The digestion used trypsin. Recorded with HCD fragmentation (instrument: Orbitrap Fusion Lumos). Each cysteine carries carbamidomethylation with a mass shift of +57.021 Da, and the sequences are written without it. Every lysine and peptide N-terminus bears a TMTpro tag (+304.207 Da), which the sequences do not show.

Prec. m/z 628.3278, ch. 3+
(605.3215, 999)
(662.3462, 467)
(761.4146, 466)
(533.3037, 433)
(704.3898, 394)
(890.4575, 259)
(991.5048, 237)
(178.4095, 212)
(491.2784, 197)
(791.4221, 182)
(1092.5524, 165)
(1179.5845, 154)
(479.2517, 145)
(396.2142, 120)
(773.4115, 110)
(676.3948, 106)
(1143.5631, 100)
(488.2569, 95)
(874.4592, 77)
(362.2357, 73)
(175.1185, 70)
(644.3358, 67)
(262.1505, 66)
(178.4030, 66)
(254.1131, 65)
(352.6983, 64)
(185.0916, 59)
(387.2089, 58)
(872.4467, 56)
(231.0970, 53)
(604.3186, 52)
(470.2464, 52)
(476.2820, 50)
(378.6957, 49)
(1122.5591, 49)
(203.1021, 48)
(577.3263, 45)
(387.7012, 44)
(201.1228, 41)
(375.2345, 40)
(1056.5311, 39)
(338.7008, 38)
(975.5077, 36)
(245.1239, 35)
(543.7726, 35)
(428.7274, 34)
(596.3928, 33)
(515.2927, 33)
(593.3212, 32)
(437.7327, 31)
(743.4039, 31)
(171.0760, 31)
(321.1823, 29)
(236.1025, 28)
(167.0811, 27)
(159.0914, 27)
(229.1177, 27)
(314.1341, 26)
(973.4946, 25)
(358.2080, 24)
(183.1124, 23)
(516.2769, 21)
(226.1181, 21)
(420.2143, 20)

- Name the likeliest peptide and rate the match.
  {"GENVSTTEVEGTLSR": 0.99}

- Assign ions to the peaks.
  175.1185 [y1] | 183.1124 [LS-H2O internal] | 185.0916 [TT-H2O internal] | 201.1228 [LS internal] | 203.1021 [TT internal] | 229.1177 [EV internal] | 231.0970 [TE internal] | 245.1239 [y2-NH3] | 262.1505 [y2] | 358.2080 [y3-NH3] | 362.2357 [b1] | 375.2345 [y3] | 476.2820 [y4] | 491.2784 [b2] | 515.2927 [y5-H2O] | 516.2769 [y5-NH3] | 533.3037 [y5] | 577.3263 [a3] | 605.3215 [b3] | 644.3358 [y6-H2O] | 662.3462 [y6] | 676.3948 [a4] | 704.3898 [b4] | 743.4039 [y7-H2O] | 761.4146 [y7] | 773.4115 [b5-H2O] | 791.4221 [b5] | 872.4467 [y8-H2O] | 874.4592 [b6-H2O] | 890.4575 [y8] | 973.4946 [y9-H2O] | 975.5077 [b7-H2O] | 991.5048 [y9] | 1092.5524 [y10] | 1122.5591 [b8] | 1179.5845 [y11]

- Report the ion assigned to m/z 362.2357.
  Identity of m/z 362.2357: b1 - the first residue (G), charge 1+.

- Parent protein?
  Long-chain fatty acid transport protein 4 (SLC27A4, Q6P1M0), residues 513 to 527.

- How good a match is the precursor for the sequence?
  m/z (calc) = 628.3274; error = +0.6 ppm.

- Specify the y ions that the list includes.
  y1, y2, y3, y4, y5, y6, y7, y8, y9, y10 and y11.